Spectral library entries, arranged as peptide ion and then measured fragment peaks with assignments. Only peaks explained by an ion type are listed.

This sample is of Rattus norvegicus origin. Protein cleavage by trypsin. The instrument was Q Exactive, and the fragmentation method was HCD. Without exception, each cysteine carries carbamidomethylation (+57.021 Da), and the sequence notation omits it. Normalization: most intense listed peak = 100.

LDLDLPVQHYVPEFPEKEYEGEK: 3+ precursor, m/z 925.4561
147.1131 24 y1
169.1333 14 PV-CO internal
197.1297 17 PV internal
199.1085 16 PE-CO internal
201.1232 49 a2
227.1030 35 PE internal
229.1182 82 b2
333.1759 16 y3
342.2039 20 b3
344.1446 37 DLD internal
374.1730 14 PEF internal
457.2300 100 b4
570.3078 10 b5
625.2952 38 y5
628.2935 16 y10++
724.3775 51 PVQHYV internal
741.3379 26 y12++
882.4197 22 y7
938.4781 11 b16-NH3++
1103.0255 22 y18++
1103.5258 34 y18++ iso1
1108.5179 71 y9
1159.5527 9 y19++
1255.5857 27 y10
1293.6705 29 b11
1384.6113 11 y11
1463.6685 14 y12-H2O
1481.6721 98 y12
1580.7338 20 y13
1743.8187 12 y14
1880.8510 15 y15
Chance of being right: 0.99

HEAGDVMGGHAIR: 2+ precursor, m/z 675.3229
175.1198 29 y1
239.1145 41 a2
249.0979 17 b2-H2O
267.1092 100 b2
320.1350 19 b3-H2O
338.1451 13 b3
741.3871 17 y7
840.4440 30 y8
1012.5008 21 y10
1083.5338 99 y11
1212.5702 25 y12
Chance of being right: 0.99

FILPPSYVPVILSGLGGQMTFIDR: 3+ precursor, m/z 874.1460
143.1181 3 GL-CO internal
169.1336 4 VP-CO internal
171.1127 3 GL internal
175.1189 21 y1
197.1283 7 VP internal
227.1754 3 IL internal
233.1648 33 a2
240.1344 6 LSG-H2O internal
243.1087 3 GGQ internal
258.1437 3 LSG internal
261.1595 42 b2
282.1444 4 PPS internal
290.1458 12 y2
296.1968 4 VPV internal
310.2121 7 PVI internal
348.1555 3 PSY internal
374.2432 11 b3
403.2293 9 y3
423.2938 2 PVIL internal
445.2071 8 PPSY internal
447.2226 3 PSYV internal
544.2756 34 PPSYV internal
550.2972 14 y4
641.3219 2 y12++
651.3448 21 y5
782.3846 21 y6
818.4442 6 b7
893.4174 2 y7-NH3
910.4427 10 y7
917.5123 27 b8
1007.4603 5 y9-NH3
1024.4861 100 y9
1113.6329 23 b10
1124.0931 9 y21++
1137.5708 14 y10
1194.5909 26 y11
1226.7180 17 b11
1264.6039 2 y12-NH3
1281.6229 31 y12
1394.7073 9 y13
1483.8470 3 b14
1507.7916 3 y14
1703.9128 10 y16
Chance of being right: 0.99